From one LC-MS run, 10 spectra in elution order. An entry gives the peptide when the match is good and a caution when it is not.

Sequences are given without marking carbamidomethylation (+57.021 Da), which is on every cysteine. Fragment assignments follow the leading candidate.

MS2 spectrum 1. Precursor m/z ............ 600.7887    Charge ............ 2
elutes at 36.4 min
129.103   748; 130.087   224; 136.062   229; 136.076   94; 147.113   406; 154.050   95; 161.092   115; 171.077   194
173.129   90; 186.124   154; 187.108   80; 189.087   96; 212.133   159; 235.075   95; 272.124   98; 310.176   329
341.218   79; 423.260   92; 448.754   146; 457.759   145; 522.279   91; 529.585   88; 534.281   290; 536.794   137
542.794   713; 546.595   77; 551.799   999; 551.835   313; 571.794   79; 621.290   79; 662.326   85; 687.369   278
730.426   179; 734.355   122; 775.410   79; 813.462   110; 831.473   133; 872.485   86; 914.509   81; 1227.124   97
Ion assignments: 147.113 y1 | 310.176 y2 | 423.260 y3 | 730.426 y6 | 831.473 y7 | 189.087 b2 | 129.103 y1-18 | 130.087 y1-17 | 813.462 y7-18 | 914.509 y8-98 | 457.759 y8-98^2+ | 171.077 b2-18 | 272.124 b3-98 | 161.092 a2 | 551.799 prec-98^2+ | 136.076 immonium Y
Putative peptide: STT[Phospho]TGHLIYK
Match confidence: very likely, 95%
Theoretical neutral mass: 1199.5588 Da

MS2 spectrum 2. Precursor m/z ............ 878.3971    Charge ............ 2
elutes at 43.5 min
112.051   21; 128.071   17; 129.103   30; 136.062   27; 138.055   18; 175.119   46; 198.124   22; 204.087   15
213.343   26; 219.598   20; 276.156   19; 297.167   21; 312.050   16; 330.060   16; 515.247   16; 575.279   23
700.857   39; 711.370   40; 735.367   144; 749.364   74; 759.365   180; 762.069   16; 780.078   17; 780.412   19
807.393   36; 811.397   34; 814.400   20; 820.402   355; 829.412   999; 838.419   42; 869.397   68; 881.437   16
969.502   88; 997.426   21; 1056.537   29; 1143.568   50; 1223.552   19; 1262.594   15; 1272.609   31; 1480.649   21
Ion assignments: 175.119 y1 | 575.279 y5 | 759.365 y7 | 969.502 y9 | 1056.537 y10 | 1143.568 y11 | 1272.609 y12 | 700.857 y13^2+ | 997.426 b9 | 735.367 y14-98^2+ | 515.247 b5-98 | 829.412 prec-98^2+ | 869.397 prec-18^2+
Putative peptide: TSS[Phospho]KESSPIPSPTSDR
Match confidence: very likely, 90%
Could also be: T[Phospho]SSKESSPIPSPTSDR [long shot, 5%]
The site of the modification is ambiguous.
Theoretical neutral mass: 1754.7724 Da
Protein match: Spectrin beta chain, non-erythrocytic 1 (SPTBN1, Q01082)

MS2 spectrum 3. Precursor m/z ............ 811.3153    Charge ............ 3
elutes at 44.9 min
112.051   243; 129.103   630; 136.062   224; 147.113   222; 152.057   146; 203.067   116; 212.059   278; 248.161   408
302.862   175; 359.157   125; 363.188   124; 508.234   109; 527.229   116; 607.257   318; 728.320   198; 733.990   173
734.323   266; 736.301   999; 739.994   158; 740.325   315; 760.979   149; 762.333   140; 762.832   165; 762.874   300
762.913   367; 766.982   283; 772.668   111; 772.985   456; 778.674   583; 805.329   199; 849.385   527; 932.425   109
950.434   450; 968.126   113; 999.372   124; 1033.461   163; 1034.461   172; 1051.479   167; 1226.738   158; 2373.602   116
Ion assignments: 147.113 y1 | 248.161 y2 | 363.188 y3 | 607.257 y5 | 736.301 y6 | 849.385 y7 | 950.434 y8 | 1051.479 y9 | 203.067 b2 | 359.157 b4 | 999.372 b9 | 129.103 y1-18 | 932.425 y8-18 | 1033.461 y9-18 | 1034.461 y9-17
Putative peptide: SDGVKES[Phospho]SES[Phospho]TNTTIEDEDTK
Match confidence: toss-up, 40%
Could also be: SDGVKESS[Phospho]ES[Phospho]TNTTIEDEDTK [long shot, 20%]; SDGVKES[Phospho]SEST[Phospho]NTTIEDEDTK [long shot, 15%]; SDGVKESS[Phospho]EST[Phospho]NTTIEDEDTK [long shot, 10%]
The site of the modification is ambiguous.
Protein match: Calcium/calmodulin-dependent protein kinase type II subunit alpha (CAMK2A, Q9UQM7)

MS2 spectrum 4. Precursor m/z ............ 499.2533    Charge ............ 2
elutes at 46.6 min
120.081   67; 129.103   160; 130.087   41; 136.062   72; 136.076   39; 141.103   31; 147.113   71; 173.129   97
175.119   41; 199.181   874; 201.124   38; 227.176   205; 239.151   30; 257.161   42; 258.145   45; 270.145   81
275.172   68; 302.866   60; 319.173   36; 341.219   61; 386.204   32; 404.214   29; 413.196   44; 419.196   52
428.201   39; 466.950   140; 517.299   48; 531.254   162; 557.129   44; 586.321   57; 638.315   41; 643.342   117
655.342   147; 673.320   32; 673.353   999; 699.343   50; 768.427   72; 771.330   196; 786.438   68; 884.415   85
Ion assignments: 147.113 y1 | 275.172 y2 | 404.214 y3 | 517.299 y4 | 771.330 y6 | 884.415 y7 | 227.176 b2 | 129.103 y1-18 | 130.087 y1-17 | 257.161 y2-18 | 258.145 y2-17 | 386.204 y3-18 | 586.321 y5-98 | 673.353 y6-98 | 786.438 y7-98 | 199.181 a2 | 173.129 int IS-28 | 201.124 int IS
Putative peptide: IISS[Phospho]IEQK
Match confidence: very likely, 90%
Could also be: IIS[Phospho]SIEQK [long shot, 10%]
The site of the modification is ambiguous.
Theoretical neutral mass: 996.4893 Da
Protein match: 14-3-3 protein epsilon (YWHAE, P62258)

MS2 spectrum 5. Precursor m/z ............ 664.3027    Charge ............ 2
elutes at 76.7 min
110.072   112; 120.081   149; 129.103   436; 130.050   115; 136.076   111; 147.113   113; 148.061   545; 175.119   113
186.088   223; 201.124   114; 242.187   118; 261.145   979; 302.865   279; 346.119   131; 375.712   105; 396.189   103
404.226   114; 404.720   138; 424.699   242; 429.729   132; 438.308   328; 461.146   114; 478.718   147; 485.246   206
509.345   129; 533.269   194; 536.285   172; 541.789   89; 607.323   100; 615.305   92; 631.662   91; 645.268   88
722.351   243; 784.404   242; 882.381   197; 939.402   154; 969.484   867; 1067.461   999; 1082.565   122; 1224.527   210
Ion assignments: 148.061 y1 | 261.145 y2 | 242.187 b2 | 536.285 b4 | 607.323 b5 | 722.351 b6 | 882.381 b7 | 939.402 b8 | 1067.461 b9 | 130.050 y1-18 | 438.308 b4-98 | 509.345 b5-98 | 784.404 b7-98 | 969.484 b9-98 | 485.246 b9-98^2+ | 1082.565 b10-98 | 541.789 b10-98^2+ | 186.088 int GQ | 346.119 int CGQ | 461.146 int DCGQ
Putative peptide: KIT[Phospho]IADCGQLE
Match confidence: near certain, 99%
Theoretical neutral mass: 1326.5891 Da
Protein match: Peptidyl-prolyl cis-trans isomerase A (PPIA, P62937)

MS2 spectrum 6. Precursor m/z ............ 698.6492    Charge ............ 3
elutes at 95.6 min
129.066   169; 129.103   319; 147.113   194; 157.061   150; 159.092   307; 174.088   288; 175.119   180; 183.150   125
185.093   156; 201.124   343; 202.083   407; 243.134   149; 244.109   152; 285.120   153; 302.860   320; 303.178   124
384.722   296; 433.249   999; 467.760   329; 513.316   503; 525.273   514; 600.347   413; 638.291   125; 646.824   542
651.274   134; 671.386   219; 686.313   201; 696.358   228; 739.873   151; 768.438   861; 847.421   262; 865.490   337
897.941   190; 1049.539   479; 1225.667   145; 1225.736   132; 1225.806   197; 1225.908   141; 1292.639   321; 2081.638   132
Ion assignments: 175.119 y1 | 303.178 y2 | 513.316 y4 | 600.347 y5 | 671.386 y6 | 768.438 y7 | 384.722 y7^2+ | 865.490 y8 | 433.249 y8^2+ | 202.083 b2 | 467.760 y9-98^2+ | 1049.539 y10-98 | 525.273 y10-98^2+ | 1292.639 y12-98 | 646.824 y12-98^2+ | 696.358 y13-98^2+ | 739.873 y14-98^2+ | 847.421 y17-98^2+ | 897.941 y18-98^2+ | 285.120 b3-18 | 686.313 b8-18 | 174.088 a2 | 185.093 int SP | 244.109 int GW | 159.092 immonium W
Putative peptide: NSTGGTSVGWDS[Phospho]PPASPLQR
Match confidence: near certain, 99%
Theoretical neutral mass: 2092.9215 Da
Protein match: Alpha-1-syntrophin (SNTA1, Q13424)

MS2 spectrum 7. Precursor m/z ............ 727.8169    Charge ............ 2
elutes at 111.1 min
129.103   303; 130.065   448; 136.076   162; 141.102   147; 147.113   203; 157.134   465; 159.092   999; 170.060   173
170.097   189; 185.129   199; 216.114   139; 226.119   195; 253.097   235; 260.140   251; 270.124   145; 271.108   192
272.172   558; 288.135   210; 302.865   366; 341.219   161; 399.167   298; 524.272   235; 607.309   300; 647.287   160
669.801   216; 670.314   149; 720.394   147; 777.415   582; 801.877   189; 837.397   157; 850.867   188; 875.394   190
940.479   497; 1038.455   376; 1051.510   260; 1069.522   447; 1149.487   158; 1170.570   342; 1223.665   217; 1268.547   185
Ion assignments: 147.113 y1 | 524.272 y4 | 875.394 y7 | 1038.455 y8 | 1268.547 y10 | 288.135 b2 | 129.103 y1-18 | 607.309 y5-98 | 720.394 y6-98 | 777.415 y7-98 | 940.479 y8-98 | 1069.522 y9-98 | 1149.487 y9-18 | 1170.570 y10-98 | 270.124 b2-18 | 399.167 b3-18 | 260.140 a2 | 136.076 immonium Y | 159.092 immonium W
Putative peptide: WTEYGLT[Phospho]FTEK
Match confidence: very likely, 95%
Theoretical neutral mass: 1453.6167 Da
Protein match: Non-selective voltage-gated ion channel VDAC1 (VDAC1, P21796)

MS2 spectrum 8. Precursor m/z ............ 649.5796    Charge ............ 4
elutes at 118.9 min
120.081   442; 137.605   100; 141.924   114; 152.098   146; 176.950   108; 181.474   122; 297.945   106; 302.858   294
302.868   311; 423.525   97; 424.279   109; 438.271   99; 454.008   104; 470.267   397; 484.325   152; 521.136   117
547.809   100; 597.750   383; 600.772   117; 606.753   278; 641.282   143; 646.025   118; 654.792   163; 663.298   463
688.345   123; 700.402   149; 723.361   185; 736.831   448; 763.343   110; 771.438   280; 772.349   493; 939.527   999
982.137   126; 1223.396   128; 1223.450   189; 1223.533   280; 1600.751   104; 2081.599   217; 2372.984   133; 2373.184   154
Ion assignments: 484.325 y4 | 700.402 y6 | 771.438 y7 | 939.527 y9 | 470.267 y9^2+ | 688.345 b7 | 606.753 b11^2+ | 663.298 b12^2+ | 736.831 b13^2+ | 772.349 b14^2+ | 597.750 b11-18^2+ | 723.361 b14-98^2+ | 763.343 b14-18^2+ | 120.081 immonium F
Putative peptide: RRGSSGSVDET[Phospho]LFALPAASEPVIR
Match confidence: long shot, 25%
Could also be: RRGSSGS[Phospho]VDETLFALPAASEPVIR [long shot, 25%]; RRGS[Phospho]SGSVDETLFALPAASEPVIR [long shot, 20%]; RRGSS[Phospho]GSVDETLFALPAASEPVIR [long shot, 20%]
The site of the modification is ambiguous.
Protein match: Reticulon-4 (RTN4, Q9NQC3)

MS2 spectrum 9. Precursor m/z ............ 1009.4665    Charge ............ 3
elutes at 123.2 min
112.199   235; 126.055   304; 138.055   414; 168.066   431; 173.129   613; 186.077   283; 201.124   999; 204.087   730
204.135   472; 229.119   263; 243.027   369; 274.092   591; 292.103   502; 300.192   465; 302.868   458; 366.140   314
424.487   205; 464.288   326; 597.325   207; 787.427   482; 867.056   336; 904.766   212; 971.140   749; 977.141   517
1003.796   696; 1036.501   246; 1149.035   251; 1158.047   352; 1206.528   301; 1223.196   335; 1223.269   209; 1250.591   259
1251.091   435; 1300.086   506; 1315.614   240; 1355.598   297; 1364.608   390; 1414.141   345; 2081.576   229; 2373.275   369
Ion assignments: 204.135 y2 | 464.288 y4 | 787.427 y6 | 1206.528 y20^2+ | 201.124 b2 | 300.192 b3 | 1355.598 b23^2+ | 1250.591 y22-98^2+ | 597.325 b6-18 | 173.129 a2 | 1003.796 prec-17^3+ | 1251.091 y22-98^2+ M+1
Putative peptide: SLVESVSSS[Phospho]PNKESNEEEQVWHFLGK
Match confidence: toss-up, 45%
Could also be: SLVESVSSSPNKES[Phospho]NEEEQVWHFLGK [long shot, 20%]; SLVESVSS[Phospho]SPNKESNEEEQVWHFLGK [long shot, 15%]; SLVESVS[Phospho]SSPNKESNEEEQVWHFLGK [long shot, 10%]
The site of the modification is ambiguous.
Protein match: Inorganic pyrophosphatase 2, mitochondrial (PPA2, Q9H2U2)

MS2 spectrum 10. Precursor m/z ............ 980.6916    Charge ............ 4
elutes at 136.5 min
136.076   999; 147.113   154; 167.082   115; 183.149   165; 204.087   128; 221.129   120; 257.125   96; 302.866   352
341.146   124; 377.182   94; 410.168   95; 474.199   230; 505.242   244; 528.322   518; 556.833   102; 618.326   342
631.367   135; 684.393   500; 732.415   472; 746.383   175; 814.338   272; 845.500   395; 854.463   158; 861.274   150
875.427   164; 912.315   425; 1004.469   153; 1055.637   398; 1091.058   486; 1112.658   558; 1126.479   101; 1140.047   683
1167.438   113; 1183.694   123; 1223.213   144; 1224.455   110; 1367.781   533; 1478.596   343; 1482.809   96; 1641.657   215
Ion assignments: 147.113 y1 | 631.367 y5 | 732.415 y6 | 845.500 y7 | 1055.637 y9 | 528.322 y9^2+ | 1112.658 y10 | 556.833 y10^2+ | 1183.694 y11 | 1367.781 y13 | 684.393 y13^2+ | 1482.809 y14 | 854.463 y16^2+ | 1140.047 y21^2+ | 377.182 b3 | 505.242 b4 | 618.326 b5 | 746.383 b6 | 875.427 b7 | 1004.469 b8 | 1478.596 b12 | 1641.657 b13 | 1091.058 y21-98^2+ | 221.129 a2 | 257.125 int QQ | 341.146 int PQD | 136.076 immonium Y
Putative peptide: TFQQIQEEEDDDYPGSYS[Phospho]PQDPSAGPLLTEELIK
Match confidence: likely, 75%
Could also be: TFQQIQEEEDDDYPGS[Phospho]YSPQDPSAGPLLTEELIK [long shot, 25%]
The site of the modification is ambiguous.
Protein match: Regulation of nuclear pre-mRNA domain-containing protein 1B (RPRD1B, Q9NQG5)

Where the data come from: The sample was taken from Homo sapiens. Recorded for this sample: material: brain tissue, entorhinal cortex; clinical group: Alzheimer's disease (Braak stage III-IV); extract: Fe(III)-IMAC phosphopeptide enrichment. Digestion: trypsin. These are HCD spectra acquired on Q Exactive HF.